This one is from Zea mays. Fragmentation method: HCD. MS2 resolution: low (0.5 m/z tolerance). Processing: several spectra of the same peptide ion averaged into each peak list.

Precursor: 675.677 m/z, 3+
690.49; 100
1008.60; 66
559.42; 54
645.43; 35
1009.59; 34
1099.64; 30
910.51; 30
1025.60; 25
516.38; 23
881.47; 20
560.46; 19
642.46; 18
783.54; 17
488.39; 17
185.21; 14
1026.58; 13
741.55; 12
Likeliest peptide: QAVPHETYVYFMDLLAK, 90%
Chemical formula: C95H141N21O26S
Monoisotopic mass: 2024.0077 Da
Residues the ladder does not order: Q1-Y8, Y10-F11, D13-K17
Matched peaks:
y6	690.49
y5	559.42
b6-NH3	645.43
y9	1099.64
b9	1025.60
b5-NH3	516.38
y5 iso1	560.46
b9 iso1	1026.58